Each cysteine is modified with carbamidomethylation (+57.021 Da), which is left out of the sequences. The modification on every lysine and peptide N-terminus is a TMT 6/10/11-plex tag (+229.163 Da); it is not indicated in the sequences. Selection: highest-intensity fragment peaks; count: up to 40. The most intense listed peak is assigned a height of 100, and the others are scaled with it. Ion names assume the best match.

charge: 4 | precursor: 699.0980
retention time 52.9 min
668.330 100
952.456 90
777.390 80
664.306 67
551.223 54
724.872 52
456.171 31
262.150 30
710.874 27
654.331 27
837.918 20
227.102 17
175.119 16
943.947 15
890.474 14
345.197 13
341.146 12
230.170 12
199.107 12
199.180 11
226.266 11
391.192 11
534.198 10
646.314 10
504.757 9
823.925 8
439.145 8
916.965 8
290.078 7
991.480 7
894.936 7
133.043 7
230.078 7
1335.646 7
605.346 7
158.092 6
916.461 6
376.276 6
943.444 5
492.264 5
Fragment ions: 133.043 is immonium C(cam), 158.092 is y1-NH3, 175.119 is y1, 199.107 is internal PT, 227.102 is internal PE, 230.078 is internal ND, 230.170 is cleaved tag, 262.150 is y2, 290.078 is internal CE, 341.146 is internal PEN, 345.197 is b1, 391.192 is y3, 456.171 is internal PEND, 492.264 is b2, 504.757 is b6++, 534.198 is y4-NH3, 551.223 is y4, 605.346 is b3, 664.306 is y5, 668.330 is b9++, 724.872 is b10++, 777.390 is y6, 837.918 is b12++, 890.474 is y7, 894.936 is b13++, 943.444 is b14-H2O++, 943.947 is b14-NH3++, 952.456 is b14++, 991.480 is b6-NH3, 1335.646 is b9
Putative peptide: DFLSCRPTEIPENDILLCESR - high, 99%
Chemical formula: C116[13C]4H194N31[15N]O40S2; Explained intensity: 86%; Backbone bonds with an ion: 15 of 20

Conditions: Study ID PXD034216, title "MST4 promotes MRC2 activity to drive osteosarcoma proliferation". Sample organism: Homo sapiens. The protein sample was treated with trypsin for digestion. The instrument was Orbitrap Fusion, and the fragmentation method was HCD.